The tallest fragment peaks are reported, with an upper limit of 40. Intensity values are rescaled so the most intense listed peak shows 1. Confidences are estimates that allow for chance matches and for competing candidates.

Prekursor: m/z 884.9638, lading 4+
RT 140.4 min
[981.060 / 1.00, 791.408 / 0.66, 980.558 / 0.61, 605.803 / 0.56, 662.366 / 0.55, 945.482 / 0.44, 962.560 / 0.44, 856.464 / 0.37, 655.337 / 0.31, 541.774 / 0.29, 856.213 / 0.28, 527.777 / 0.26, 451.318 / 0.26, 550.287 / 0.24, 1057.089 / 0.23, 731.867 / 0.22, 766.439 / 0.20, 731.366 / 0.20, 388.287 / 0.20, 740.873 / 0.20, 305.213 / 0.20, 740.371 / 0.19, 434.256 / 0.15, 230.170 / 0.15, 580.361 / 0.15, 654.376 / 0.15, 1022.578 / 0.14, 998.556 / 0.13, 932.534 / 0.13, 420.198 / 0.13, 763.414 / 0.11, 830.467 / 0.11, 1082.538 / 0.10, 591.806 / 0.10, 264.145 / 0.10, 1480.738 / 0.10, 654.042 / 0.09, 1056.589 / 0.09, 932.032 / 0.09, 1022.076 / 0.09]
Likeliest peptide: (+304.21)-ELDEPGHQVST(+79.97)PPNEQK(+304.21)PVWEK(+304.21)
ID confidence: highly likely, 90%
Other possibilities: (+304.21)-ELDEPGHQVS(+79.97)TPPNEQK(+304.21)PVWEK(+304.21) (less likely, 5%)
Same sequence; the site is what is uncertain.
Modified residues: a TMTpro tag on the N-terminus, phosphorylation on T11, a TMTpro tag on K17 and a TMTpro tag on K22
Calculated monoisotopic mass: 3535.8170 Da
Precursor error: +2.6 ppm
Intensity explained: 73%
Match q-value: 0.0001
Protein's organism: Homo sapiens
Peak annotations, taking the likeliest candidate: [(305.213, "tag ion"), (420.198, "internal-PGHQ"), (434.256, "b1"), (451.318, "y1"), (541.774, "b7 2+"), (580.361, "y2"), (605.803, "b8 2+"), (654.042, "y11 3+"), (654.376, "y11 3+ iso1"), (655.337, "b9 2+"), (662.366, "b3"), (740.371, "b11-H3PO4 2+"), (740.873, "b11-H3PO4 2+ iso1"), (763.414, "a4"), (766.439, "y3"), (791.408, "b4"), (932.032, "y10 2+"), (932.534, "y10 2+ iso1"), (945.482, "b6"), (962.560, "y5"), (980.558, "y11 2+"), (981.060, "y11 2+ iso1"), (998.556, "internal-PPNEQK(+304.21)"), (1022.076, "y12-H3PO4 2+"), (1022.578, "y12-H3PO4 2+ iso1"), (1082.538, "b7")]

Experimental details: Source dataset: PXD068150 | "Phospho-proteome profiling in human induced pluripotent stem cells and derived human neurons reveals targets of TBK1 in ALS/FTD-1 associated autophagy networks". organism=Homo sapiens. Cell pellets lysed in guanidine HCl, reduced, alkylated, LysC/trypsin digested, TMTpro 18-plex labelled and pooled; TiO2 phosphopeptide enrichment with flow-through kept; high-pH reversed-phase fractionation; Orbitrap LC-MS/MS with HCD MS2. The peptides result from digestion with trypsin. How were the ions fragmented? By HCD.